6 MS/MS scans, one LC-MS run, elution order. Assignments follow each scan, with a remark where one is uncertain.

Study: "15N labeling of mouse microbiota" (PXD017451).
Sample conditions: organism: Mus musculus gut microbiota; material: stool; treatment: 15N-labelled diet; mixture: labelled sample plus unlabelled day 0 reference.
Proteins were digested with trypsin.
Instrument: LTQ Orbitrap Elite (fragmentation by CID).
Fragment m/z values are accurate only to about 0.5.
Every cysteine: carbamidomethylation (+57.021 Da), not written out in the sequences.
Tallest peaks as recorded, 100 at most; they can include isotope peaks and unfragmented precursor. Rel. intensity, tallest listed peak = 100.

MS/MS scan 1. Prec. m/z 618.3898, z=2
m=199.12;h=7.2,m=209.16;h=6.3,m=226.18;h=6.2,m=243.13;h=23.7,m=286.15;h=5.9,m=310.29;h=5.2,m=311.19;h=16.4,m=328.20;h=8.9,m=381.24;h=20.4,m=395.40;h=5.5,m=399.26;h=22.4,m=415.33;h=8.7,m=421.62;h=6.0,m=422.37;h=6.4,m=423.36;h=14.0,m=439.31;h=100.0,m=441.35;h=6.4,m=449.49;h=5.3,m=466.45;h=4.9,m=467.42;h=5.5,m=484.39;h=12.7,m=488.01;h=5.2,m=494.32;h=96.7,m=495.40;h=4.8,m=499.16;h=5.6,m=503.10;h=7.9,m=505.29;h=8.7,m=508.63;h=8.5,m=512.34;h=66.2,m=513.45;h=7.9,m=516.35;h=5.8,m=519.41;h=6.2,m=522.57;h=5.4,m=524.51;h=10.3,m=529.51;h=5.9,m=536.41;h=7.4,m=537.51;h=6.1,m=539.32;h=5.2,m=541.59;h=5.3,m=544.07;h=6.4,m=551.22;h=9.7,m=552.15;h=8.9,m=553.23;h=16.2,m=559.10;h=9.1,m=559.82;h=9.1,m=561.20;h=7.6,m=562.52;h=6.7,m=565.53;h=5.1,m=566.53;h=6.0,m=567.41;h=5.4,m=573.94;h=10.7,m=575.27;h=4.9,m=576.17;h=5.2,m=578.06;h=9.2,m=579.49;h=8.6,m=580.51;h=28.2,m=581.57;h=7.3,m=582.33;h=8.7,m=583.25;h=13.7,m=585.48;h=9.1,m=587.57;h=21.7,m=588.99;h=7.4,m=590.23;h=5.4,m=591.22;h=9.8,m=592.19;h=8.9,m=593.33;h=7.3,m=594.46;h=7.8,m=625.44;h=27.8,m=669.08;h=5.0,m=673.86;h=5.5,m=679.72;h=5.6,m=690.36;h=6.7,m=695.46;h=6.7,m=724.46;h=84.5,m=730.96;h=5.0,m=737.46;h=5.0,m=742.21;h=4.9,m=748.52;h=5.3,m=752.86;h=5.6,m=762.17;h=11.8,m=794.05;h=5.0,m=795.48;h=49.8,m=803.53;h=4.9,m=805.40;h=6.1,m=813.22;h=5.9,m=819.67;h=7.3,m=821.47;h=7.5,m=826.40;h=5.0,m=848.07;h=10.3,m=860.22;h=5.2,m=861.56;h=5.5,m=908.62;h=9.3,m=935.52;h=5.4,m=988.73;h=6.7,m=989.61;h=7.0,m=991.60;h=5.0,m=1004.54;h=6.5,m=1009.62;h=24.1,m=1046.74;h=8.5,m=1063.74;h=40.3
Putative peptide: LITLAIPVNKPG (0.99)
Calculated monoisotopic mass: 1234.7649 Da
Cleavages seen: 8 of 11
Precursor neutral mass: 1234.765 Da
Termini: one end was not made by the enzyme
Interpreted peaks: b5-18 = 494.32 | y7 = 724.46 | b5 = 512.34 | y8 = 795.48 | b10 = 1063.74 | b6 = 625.44 | y10 = 1009.62 | b4-18 = 423.36 | a5 = 484.39 | y9 = 908.62 | b3 = 328.20 | y4 = 415.33 | y10^2 = 505.29 | b10-17 = 1046.74 | b5 isotope = 513.45 | b8 = 821.47 | a2 = 199.12 | b4 = 441.35 | b2-18 = 209.16 | b9 = 935.52 | b3-18 = 310.29 | y10-18 = 991.60 | b8-18 = 803.53 | b5-18 isotope = 495.40

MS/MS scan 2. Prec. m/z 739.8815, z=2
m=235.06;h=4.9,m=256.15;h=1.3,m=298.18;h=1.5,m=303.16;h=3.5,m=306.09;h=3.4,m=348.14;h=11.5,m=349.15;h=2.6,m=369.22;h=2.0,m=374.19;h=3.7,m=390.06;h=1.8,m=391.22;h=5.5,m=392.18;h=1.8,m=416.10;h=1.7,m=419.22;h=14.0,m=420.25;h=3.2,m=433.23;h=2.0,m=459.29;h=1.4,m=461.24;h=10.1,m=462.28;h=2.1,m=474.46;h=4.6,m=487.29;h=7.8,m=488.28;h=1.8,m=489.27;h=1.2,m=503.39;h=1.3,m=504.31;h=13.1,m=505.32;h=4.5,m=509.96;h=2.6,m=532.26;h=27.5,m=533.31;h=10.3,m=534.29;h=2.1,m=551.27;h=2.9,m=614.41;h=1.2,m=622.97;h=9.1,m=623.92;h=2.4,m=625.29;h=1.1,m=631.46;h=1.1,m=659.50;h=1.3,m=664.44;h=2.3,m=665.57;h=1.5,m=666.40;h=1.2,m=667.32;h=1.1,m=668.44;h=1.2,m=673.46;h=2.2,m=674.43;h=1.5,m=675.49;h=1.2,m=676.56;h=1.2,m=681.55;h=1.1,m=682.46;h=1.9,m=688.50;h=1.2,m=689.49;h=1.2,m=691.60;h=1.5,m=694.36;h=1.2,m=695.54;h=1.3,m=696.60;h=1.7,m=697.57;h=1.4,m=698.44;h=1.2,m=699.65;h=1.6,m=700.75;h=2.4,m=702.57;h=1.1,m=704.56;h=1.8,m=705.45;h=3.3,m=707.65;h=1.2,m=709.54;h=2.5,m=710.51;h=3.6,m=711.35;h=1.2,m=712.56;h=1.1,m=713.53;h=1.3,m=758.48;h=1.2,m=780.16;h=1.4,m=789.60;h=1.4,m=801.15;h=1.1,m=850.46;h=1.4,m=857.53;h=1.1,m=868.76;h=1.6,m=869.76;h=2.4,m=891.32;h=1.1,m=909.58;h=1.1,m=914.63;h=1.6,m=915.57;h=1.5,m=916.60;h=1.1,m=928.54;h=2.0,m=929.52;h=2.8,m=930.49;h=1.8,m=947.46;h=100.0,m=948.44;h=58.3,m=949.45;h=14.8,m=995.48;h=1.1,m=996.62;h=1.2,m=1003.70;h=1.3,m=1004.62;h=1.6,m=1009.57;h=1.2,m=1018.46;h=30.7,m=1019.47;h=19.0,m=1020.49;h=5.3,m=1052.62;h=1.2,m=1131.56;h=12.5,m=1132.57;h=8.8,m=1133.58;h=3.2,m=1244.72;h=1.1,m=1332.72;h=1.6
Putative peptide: AYIIAPQ[Deamidated]GLTDGMK (0.98)
Calculated monoisotopic mass: 1477.7487 Da
Cleavages seen: 6 of 13
Precursor neutral mass: 1477.748 Da
Interpreted peaks: y9 = 947.46 | y9 isotope = 948.44 | y10 = 1018.46 | b5 = 532.26 | y10 isotope = 1019.47 | a5 = 504.31 | y11 = 1131.56 | b3 = 348.14 | b5 isotope = 533.31 | b4 = 461.24 | y12^2 = 622.97 | y11 isotope = 1132.57 | b2 = 235.06 | y5 = 551.27 | y9-18 = 929.52 | y10^2 = 509.96 | y6 = 664.44 | b4 isotope = 462.28 | b9 = 928.54 | y9-18 isotope = 930.49

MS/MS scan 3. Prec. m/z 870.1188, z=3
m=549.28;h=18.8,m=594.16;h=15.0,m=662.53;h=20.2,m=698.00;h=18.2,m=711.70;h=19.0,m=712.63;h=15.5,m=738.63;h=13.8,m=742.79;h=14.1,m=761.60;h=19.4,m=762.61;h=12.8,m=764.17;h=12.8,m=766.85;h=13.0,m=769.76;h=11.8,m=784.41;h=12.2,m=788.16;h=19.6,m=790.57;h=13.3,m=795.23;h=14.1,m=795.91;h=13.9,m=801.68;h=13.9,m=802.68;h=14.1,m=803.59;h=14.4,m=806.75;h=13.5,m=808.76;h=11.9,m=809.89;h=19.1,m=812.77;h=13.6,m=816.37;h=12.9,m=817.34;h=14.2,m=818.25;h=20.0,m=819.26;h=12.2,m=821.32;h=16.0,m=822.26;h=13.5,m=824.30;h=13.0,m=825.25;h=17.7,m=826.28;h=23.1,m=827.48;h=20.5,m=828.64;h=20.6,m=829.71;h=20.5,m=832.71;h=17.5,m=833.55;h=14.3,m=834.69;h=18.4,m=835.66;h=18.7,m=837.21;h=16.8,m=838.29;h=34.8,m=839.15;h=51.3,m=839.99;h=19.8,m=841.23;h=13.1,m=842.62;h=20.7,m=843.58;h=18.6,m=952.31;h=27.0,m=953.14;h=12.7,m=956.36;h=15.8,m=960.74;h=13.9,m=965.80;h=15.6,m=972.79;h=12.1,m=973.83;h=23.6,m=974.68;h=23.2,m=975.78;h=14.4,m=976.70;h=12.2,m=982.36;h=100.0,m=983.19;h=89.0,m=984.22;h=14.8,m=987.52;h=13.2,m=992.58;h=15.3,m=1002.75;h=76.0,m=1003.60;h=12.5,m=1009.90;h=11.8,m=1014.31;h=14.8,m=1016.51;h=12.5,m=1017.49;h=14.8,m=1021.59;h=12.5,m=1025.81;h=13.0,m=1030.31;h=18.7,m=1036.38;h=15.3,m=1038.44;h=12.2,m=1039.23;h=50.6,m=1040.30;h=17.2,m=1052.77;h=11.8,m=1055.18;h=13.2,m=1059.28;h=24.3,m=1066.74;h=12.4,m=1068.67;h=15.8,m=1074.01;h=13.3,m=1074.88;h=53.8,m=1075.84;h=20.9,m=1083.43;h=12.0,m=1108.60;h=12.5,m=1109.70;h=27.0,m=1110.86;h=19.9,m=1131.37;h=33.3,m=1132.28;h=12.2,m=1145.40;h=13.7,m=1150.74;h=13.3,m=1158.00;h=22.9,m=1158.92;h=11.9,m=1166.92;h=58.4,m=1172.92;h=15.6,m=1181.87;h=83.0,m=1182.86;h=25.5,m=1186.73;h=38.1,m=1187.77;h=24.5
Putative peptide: YLNTLTNLGPSPEPNLTVLWSTR with a sodium ion in place of a proton (+21.982 Da) (unlocalised) (0.90)
Precursor neutral mass: 2607.335 Da
Interpreted peaks: y18^2 = 1002.75 | y21^2 or b21^2 = 1166.92 | y10 = 1186.73 | y15^2 = 838.29 | y20^2 = 1109.70 | y10 isotope = 1187.77 | y19^2 = 1059.28 | y13^2 or y6 = 761.60 | y14^2 = 809.89 | y4 = 549.28

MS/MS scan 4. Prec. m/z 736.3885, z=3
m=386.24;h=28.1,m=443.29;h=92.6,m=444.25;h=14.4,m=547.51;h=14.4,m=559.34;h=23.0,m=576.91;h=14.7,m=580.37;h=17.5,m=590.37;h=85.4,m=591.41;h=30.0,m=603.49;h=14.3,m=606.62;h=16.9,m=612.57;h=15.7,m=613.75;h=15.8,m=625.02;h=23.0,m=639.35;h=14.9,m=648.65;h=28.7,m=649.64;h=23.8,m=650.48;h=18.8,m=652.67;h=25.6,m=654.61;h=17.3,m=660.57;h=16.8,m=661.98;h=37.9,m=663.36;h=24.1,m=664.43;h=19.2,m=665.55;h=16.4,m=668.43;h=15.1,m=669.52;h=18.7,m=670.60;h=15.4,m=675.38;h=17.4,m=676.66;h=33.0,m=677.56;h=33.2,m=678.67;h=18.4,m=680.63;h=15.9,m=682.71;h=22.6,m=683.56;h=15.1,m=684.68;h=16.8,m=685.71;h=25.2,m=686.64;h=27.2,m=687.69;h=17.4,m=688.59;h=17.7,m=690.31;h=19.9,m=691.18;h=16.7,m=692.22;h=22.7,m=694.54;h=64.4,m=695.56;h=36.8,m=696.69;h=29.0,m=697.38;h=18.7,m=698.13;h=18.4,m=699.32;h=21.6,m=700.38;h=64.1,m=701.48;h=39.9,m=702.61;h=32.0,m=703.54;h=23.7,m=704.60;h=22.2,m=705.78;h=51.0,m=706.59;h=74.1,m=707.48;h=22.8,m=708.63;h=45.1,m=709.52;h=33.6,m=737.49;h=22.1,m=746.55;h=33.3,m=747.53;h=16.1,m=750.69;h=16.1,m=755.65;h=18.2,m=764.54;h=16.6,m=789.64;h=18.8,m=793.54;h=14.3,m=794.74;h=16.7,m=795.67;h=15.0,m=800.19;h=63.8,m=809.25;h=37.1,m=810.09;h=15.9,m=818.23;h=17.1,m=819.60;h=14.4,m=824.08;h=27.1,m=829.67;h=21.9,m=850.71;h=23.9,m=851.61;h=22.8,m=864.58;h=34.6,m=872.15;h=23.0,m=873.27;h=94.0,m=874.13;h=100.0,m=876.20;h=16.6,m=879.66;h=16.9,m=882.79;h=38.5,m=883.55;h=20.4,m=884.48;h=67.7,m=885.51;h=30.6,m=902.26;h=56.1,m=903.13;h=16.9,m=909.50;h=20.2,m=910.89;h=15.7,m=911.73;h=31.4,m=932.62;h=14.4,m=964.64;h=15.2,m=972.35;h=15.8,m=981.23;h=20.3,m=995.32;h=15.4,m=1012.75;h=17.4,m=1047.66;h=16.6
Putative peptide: ILHTISVPGEFQFFFGPGGR as its M+1 isotope (0.80)
Precursor neutral mass: 2206.144 Da (M+1 peak)
Interpreted peaks: y5 = 443.29 | y6 = 590.37 | y8 = 884.48 | b15^2 = 882.79 | b12^2 = 661.98 | b14^2 = 809.25 | y8 isotope = 885.51 | y6 isotope = 591.41 | y4 = 386.24 | y10^2 = 580.37 | b10 = 1047.66 | b7 = 764.54 | y5 isotope = 444.25

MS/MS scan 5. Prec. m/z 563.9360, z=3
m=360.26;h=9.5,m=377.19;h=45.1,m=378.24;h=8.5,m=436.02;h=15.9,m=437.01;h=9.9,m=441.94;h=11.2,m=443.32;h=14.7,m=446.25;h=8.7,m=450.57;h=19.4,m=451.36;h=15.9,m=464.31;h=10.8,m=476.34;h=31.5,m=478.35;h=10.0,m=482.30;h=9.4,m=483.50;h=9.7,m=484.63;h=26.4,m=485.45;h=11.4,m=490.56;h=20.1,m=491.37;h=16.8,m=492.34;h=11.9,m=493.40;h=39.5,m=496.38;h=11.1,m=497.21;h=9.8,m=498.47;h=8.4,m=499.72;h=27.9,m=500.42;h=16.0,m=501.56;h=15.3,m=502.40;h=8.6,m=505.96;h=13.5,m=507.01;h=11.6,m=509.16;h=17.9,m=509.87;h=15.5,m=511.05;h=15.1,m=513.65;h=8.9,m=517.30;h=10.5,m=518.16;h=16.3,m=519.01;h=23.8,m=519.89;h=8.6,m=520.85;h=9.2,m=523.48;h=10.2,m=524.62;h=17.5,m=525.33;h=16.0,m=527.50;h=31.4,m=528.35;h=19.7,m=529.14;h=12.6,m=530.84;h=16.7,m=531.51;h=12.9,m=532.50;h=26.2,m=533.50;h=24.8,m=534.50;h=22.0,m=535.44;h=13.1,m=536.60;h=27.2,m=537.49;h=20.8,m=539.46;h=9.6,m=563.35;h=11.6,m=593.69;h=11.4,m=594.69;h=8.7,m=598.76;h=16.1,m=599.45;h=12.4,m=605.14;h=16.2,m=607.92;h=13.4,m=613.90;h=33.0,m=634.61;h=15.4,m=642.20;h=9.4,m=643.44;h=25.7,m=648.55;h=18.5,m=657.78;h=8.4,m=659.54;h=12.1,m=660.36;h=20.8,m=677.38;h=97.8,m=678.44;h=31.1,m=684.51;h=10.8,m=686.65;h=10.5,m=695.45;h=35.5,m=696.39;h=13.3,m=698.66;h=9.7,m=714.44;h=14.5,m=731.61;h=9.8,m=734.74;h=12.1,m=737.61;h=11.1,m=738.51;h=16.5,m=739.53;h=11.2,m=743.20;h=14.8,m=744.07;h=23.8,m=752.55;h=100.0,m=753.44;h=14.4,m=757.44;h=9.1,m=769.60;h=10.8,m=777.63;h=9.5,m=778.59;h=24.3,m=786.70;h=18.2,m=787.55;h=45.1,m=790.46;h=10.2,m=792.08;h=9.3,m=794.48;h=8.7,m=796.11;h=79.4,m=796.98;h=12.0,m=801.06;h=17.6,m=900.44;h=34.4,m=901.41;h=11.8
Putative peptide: VSNYIDWINSVMAR plus a sodium ion in place of a proton (+21.982 Da), site not determined (0.90)
Precursor neutral mass: 1688.786 Da
Interpreted peaks: y12^2 = 752.55 | y6 = 677.38 | y13^2 = 796.11 | y3 = 377.19 | y11^2 = 695.45 | b7 = 900.44 | y10^2 = 613.90 | y4 = 476.34 | y6 isotope = 678.44 | b6 = 714.44 | b7 isotope = 901.41 | b4 = 464.31 | y7 = 790.46 | y3 isotope = 378.24

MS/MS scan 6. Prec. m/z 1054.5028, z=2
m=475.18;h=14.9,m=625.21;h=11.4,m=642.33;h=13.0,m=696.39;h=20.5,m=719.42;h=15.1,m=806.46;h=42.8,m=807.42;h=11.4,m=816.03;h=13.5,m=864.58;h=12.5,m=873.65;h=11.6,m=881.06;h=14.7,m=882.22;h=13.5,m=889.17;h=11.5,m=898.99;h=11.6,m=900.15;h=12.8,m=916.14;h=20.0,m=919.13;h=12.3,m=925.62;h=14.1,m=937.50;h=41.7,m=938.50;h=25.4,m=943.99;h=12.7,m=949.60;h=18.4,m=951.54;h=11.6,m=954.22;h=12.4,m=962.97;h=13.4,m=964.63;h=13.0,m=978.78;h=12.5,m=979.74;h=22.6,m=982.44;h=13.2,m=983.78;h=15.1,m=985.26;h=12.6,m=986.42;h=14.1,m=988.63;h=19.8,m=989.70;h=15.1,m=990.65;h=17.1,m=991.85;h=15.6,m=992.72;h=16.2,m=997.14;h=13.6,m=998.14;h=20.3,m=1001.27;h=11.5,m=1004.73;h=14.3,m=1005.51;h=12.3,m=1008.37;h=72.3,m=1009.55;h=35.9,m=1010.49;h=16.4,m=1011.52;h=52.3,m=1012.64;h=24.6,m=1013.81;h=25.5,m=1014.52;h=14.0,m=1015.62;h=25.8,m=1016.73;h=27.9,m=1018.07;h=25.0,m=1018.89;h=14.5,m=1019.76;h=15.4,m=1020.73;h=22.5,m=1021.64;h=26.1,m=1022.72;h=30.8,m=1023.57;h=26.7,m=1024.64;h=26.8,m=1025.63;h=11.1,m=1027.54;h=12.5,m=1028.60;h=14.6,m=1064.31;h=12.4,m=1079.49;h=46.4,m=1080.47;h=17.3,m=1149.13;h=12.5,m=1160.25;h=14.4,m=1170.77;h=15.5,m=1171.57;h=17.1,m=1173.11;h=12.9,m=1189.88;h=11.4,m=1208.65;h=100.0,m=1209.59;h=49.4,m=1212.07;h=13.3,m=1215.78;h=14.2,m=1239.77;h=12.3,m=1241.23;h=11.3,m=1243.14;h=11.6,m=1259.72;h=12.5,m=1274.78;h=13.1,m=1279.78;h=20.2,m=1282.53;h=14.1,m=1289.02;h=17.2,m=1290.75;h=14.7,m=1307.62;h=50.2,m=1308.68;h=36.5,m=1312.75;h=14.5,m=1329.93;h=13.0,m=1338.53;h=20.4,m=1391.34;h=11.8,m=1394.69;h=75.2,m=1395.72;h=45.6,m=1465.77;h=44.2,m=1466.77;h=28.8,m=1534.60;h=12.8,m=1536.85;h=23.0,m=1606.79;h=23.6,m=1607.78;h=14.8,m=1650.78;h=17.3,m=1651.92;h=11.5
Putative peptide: MPDLNAASVEAAMSMIAGTAR as its M+1 isotope (0.99)
Calculated monoisotopic mass: 2105.9908 Da
Cleavages seen: 13 of 20
Precursor neutral mass: 2106.991 Da (M+1 peak)
Interpreted peaks: y12 = 1208.65 | y14 = 1394.69 | y10 = 1008.37 | y13 = 1307.62 | y12 isotope = 1209.59 | y11 = 1079.49 | y14 isotope = 1395.72 | y15 = 1465.77 | y8 = 806.46 | y9 = 937.50 | y13 isotope = 1308.68 | y10 isotope = 1009.55 | y15 isotope = 1466.77 | y9 isotope = 938.50 | y16 = 1536.85 | b7-17 = 696.39 | y20^2 = 988.63 | y11 isotope = 1080.47 | y17 = 1650.78 | y7 = 719.42 | y5 = 475.18 | b6 = 642.33 | y17 isotope = 1651.92 | y8 isotope = 807.42 | b6-17 = 625.21